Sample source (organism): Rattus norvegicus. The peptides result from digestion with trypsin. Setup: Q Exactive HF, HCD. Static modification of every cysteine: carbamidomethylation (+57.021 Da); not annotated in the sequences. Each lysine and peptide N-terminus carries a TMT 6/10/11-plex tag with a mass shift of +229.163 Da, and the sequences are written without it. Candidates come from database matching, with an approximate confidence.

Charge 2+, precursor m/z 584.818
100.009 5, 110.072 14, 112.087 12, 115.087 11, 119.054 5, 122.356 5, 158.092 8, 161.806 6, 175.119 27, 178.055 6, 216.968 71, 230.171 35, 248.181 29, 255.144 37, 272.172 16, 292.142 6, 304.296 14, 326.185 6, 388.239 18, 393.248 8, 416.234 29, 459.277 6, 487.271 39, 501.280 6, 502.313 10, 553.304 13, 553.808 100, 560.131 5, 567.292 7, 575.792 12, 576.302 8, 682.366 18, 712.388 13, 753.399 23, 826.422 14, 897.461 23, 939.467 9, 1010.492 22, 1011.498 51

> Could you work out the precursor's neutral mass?
The neutral mass is 1167.621 Da, from (m/z − 1.00728) × 2.

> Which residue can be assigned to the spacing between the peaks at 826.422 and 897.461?
The gap equals 71.039 and corresponds to alanine (A), which has a residue mass of 71.037.

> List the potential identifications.
GEAPQNAPR
Estimated probability: 0.99
Also possible: nothing close

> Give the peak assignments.
112.087 = imm(R-NH3) | 158.092 = y_1-NH3 | 175.119 = y_1 | 230.171 = intact tag | 255.144 = y_2-NH3 | 272.172 = y_2 | 326.185 = y_3-NH3 | 388.239 = a_2 | 416.234 = b_2 | 459.277 = a_3 | 487.271 = b_3 | 576.302 = prec-NH3(2+) | 682.366 = y_6 | 712.388 = b_5 | 753.399 = y_7 | 826.422 = b_6 | 897.461 = b_7

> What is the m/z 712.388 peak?
m/z 712.388 = b_5; the first 5 residues (GEAPQ), charge 1+.

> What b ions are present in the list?
b2, b3, b5, b6 and b7.

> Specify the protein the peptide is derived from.
TRIO and F-actin binding protein (Triobp, A0ABK0LC42), residues 1737 to 1745 (shared; other genes: 1).